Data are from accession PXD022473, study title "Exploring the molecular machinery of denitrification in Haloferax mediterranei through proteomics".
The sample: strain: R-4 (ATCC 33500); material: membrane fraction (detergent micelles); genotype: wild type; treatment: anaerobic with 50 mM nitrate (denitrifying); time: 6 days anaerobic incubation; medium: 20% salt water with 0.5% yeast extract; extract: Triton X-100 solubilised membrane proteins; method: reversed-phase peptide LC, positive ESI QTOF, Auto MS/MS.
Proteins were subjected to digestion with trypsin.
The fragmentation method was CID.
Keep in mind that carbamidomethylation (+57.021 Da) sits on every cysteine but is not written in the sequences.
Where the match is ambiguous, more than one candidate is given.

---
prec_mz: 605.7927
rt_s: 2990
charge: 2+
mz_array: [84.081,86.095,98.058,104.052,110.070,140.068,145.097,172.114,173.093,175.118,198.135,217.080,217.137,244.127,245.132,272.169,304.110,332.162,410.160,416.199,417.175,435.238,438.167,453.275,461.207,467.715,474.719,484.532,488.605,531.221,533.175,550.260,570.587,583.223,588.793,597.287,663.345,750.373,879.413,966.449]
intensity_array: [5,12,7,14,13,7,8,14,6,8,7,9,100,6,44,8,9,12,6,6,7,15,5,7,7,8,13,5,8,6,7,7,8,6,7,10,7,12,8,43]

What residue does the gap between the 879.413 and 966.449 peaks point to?
Spacing 87.036 -> serine (S), residue mass 87.032.

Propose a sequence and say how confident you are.
  MLSESIDYPR - 0.99

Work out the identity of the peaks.
mz,ion
86.095,L/I immonium
104.052,M immonium
175.118,y(1)
217.080,internal-SE
217.137,a(2)
245.132,b(2)
272.169,y(2)
332.162,b(3)
435.238,y(3)
461.207,b(4)
474.719,y(8)-H2O++
550.260,y(4)
597.287,precursor-NH3++
663.345,y(5)
750.373,y(6)
879.413,y(7)
966.449,y(8)

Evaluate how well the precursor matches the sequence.
The deviation from the calculated m/z of 605.7923 is +0.7 ppm.

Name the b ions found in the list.
b2, b3 and b4.

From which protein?
DUF4013 domain-containing protein (HFX_2876, I3R8I6), residues 1 to 10.

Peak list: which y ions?
y1, y2, y3, y4, y5, y6, y7 and y8.